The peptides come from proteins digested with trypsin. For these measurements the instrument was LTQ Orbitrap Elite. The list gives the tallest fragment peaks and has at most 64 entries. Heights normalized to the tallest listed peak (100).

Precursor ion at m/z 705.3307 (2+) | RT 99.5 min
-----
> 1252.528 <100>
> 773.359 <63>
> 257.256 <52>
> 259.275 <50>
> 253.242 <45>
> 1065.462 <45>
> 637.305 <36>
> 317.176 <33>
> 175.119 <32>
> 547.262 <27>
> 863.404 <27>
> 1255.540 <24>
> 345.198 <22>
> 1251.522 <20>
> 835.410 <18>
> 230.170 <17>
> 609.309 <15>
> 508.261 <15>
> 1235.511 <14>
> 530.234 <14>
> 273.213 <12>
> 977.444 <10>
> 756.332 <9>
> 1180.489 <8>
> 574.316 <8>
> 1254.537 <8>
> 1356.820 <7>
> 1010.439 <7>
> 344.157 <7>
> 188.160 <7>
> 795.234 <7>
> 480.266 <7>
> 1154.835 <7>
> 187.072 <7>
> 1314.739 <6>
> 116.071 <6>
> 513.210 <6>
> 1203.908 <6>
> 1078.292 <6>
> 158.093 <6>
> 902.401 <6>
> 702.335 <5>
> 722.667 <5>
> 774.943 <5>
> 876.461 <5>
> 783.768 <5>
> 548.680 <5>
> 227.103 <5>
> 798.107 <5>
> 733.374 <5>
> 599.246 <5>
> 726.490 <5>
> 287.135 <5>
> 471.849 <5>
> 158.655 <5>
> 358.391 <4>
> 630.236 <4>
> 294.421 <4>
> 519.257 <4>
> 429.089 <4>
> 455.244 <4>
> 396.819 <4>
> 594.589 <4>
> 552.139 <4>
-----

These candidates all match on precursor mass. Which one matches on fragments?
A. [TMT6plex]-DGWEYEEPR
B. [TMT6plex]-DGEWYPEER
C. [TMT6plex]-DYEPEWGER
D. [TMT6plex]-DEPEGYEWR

Best fit: C

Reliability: 0.99
Ions assigned: {"158.09": "y1-17", "175.12": "y1", "230.17": "whole tag", "287.14": "y2-17", "344.16": "y3-17", "345.20": "b1", "480.27": "a2", "508.26": "b2", "530.23": "y4-17", "547.26": "y4", "599.25": "int. PEWGE", "609.31": "a3", "637.31": "b3", "756.33": "y6-17", "773.36": "y6", "835.41": "a5", "863.40": "b5", "902.40": "y7", "1065.46": "y8"}